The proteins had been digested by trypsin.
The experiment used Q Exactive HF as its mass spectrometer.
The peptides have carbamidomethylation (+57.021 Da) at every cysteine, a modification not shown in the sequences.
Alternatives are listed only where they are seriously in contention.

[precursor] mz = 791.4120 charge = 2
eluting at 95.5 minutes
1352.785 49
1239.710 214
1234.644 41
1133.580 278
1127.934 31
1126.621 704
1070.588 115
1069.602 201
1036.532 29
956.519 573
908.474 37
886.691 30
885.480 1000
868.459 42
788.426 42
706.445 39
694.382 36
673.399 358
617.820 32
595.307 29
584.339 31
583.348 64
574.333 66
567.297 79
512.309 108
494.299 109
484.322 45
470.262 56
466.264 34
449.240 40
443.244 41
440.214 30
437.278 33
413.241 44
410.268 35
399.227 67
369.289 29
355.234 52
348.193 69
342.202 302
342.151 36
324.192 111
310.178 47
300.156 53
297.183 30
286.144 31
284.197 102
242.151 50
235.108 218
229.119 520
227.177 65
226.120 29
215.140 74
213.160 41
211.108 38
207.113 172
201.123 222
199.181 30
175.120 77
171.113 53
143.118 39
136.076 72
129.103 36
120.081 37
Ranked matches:
1) SFLTPQDVVEGVYK, probability 99%
Modifications: none; Molecular formula: C73H112N16O23; Explained intensity: 17%; Precursor neutral mass: 1580.809 Da
Peak assignments: imm F 120.081; y1-H2O 129.103; imm Y 136.076; a2 207.113; b2 235.108; y2 310.178; b3 348.193; b4 449.240; y4 466.264; y10++ 567.297; y5 595.307; y11++ 617.820; y6 694.382; y8 908.474; y9 1036.532; y10 1133.580; y11 1234.644